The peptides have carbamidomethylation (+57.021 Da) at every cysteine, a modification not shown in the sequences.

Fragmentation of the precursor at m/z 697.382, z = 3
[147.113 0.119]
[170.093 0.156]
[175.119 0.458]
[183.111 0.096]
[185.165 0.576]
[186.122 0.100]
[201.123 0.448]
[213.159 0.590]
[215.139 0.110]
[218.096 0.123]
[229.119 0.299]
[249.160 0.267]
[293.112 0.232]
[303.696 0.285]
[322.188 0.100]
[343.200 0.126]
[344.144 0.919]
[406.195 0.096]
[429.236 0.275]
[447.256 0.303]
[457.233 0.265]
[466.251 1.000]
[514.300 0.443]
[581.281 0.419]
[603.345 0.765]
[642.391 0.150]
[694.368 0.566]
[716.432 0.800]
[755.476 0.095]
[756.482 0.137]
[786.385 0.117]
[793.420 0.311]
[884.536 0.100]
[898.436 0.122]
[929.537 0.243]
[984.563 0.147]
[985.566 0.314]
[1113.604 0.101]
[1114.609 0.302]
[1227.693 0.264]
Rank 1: VLVAEFINGSMNVIGVSNVK (prob. 0.90)
Chemical formula: C93H156N24O28S
Theoretical neutral mass: 2089.1242 Da
Matched intensity: 29%
Cleavages seen: 6 of 19
Source protein: Cell division protein FtsA (ftsA, A0AAX1JZP4)
Residues: 19-38
Protein's organism: Streptococcus mutans
Neutral mass: 2089.124 Da
Fragment assignments:
y1 147.113
a2 185.165
b2 213.159
y3-NH3 343.200
y4 447.256
y6 603.345
y7 716.432
y9 929.537

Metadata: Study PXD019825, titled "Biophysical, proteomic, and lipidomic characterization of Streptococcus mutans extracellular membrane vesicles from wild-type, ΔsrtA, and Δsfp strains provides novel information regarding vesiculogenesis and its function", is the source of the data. The sample originates from Streptococcus mutans serotype C. Sample details: material: cytoplasmic membrane; medium: Terleckyj defined medium; genotype: srtA deletion. Proteins were proteolysed with trypsin. The peptides were measured on Q Exactive HF.